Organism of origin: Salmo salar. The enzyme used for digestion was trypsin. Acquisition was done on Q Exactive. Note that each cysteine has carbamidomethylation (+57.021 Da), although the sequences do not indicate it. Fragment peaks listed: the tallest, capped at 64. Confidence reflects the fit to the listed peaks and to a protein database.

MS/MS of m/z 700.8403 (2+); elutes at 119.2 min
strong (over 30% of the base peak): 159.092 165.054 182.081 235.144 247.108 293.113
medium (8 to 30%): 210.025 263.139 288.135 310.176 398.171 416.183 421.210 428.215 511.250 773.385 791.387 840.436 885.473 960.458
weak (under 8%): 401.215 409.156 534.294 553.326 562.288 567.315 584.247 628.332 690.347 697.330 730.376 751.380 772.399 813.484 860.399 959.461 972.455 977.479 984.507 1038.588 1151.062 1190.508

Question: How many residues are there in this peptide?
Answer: 11 amino acid residues.

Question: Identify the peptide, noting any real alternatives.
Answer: YVLGEQTWIEY, 99%

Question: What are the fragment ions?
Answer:
* 159.092 = imm W
* 182.081 = y1
* 235.144 = a2
* 263.139 = b2
* 288.135 = int TW
* 293.113 = y2-18
* 428.215 = int LGEQ
* 534.294 = a5
* 562.288 = b5
* 690.347 = b6
* 773.385 = b7-18
* 791.387 = b7
* 959.461 = b8-18
* 977.479 = b8

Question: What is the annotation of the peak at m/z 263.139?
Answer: The signal at m/z 263.139 corresponds to b2, namely the first 2 residues (YV), charge 1+.

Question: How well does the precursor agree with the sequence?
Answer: The deviation from the calculated m/z of 700.8403 is 0.0 ppm.

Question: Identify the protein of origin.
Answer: Complement C3 (LOC106595495, A0A1S3QRL5), residues 1621 to 1631; number of other genes with the same peptide: 2.

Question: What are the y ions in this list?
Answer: y1.